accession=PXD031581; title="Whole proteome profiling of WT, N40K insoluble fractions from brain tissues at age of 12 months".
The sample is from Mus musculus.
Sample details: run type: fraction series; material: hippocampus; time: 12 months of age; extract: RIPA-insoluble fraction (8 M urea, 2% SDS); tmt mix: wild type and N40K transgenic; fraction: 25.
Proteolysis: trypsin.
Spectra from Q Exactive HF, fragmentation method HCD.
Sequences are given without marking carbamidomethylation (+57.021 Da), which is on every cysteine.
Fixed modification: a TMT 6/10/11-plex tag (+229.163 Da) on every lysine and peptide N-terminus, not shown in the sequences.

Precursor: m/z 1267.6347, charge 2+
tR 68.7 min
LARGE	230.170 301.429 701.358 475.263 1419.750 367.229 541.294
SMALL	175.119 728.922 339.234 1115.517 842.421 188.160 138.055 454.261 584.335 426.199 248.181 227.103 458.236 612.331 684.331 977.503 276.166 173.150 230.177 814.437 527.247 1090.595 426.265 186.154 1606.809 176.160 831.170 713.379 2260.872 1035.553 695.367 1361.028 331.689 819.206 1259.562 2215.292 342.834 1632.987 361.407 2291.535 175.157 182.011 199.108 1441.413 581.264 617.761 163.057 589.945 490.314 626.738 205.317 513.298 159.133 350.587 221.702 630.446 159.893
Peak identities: 175.119 is y1 +R, 276.166 is y2 +T, 475.263 is y4 +AQ, 701.358 is y6 +PE, 814.437 is y7 +I, 977.503 is y8 +Y, 1090.595 is y9 +I, 1419.750 is y12 +SIE, 367.229 is b1 +H, 454.261 is b2 +S, 541.294 is b3 +S, 612.331 is b4 +A, 713.379 is b5 +T, 842.421 is b6 +E, 1115.517 is b9 +SAD, 458.236 is y4-NH3, 684.331 is y6-NH3, 695.367 is b5-H2O, 339.234 is a1, 426.265 is a2, 513.298 is a3, 584.335 is a4, 199.108 is internal PE-CO, 227.103 is internal PE, 426.199 is internal PEAQ, 527.247 is internal PEAQT, 230.170 is tag ion
Proposed peptide: HSSATESADSIEIYIPEAQTR
Confidence: 0.99
Modifications: only the fixed ones
Chemical formula: C105[13C]4H173N28[15N]O40
Calculated monoisotopic mass: 2533.2499 Da
Backbone bonds with an ion: 14 of 20
Protein match: Disks large-associated protein 3 (Dlgap3, Q6PFD5)
Protein's organism: Mus musculus